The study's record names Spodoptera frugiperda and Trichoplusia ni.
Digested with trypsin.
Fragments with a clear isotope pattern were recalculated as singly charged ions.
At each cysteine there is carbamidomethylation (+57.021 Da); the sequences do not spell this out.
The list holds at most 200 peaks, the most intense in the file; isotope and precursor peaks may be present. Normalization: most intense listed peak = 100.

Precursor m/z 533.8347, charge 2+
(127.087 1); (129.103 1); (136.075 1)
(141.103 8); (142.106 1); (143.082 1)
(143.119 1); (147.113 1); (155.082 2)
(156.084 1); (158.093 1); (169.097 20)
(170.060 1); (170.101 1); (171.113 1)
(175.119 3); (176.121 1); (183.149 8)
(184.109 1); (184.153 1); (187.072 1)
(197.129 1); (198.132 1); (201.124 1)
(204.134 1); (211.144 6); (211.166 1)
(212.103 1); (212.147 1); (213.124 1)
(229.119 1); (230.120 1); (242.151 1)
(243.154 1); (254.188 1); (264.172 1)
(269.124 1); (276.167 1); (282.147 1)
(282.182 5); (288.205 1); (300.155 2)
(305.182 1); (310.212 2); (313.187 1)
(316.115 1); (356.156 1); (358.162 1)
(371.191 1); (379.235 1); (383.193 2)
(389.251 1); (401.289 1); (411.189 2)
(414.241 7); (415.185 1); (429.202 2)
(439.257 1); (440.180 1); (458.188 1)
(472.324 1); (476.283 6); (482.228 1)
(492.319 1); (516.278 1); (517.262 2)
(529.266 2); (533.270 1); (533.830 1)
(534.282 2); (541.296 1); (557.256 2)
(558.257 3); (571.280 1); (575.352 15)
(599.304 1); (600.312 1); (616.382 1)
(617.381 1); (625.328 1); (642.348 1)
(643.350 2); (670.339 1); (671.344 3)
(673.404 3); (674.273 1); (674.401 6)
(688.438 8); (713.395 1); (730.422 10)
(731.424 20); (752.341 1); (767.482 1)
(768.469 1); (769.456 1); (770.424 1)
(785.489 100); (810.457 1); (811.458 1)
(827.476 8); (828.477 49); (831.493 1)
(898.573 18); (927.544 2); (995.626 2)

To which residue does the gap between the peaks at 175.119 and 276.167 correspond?
The gap comes to 101.048. The residue that fits is threonine (T), residue mass 101.048.

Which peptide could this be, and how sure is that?
APLPIVSITR (firm, 99%)

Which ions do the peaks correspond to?
y_1 at 175.119, y_2 at 276.167, y_3 at 389.251, y_4 at 476.283, y_5 at 575.352, y_6 at 688.438, y_7 at 785.489, y_8 at 898.573, y_9 at 995.626, b_2 at 169.097, b_3 at 282.182, b_4 at 379.235, b_5 at 492.319, y_1-NH3 at 158.093, y_7-H2O at 767.482, y_7-NH3 at 768.469, b_3-H2O at 264.172, a_2 at 141.103, a_3 at 254.188, int PL-CO at 183.149, int SI at 201.124, int PL at 211.144, int PIV at 310.212, a_2 isotope at 142.106, b_2 isotope at 170.101, y_1 isotope at 176.121, int PL-CO isotope at 184.153, int PL isotope at 212.147

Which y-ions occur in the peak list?
y1, y2, y3, y4, y5, y6, y7, y8 and y9.

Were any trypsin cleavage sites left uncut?
There are none.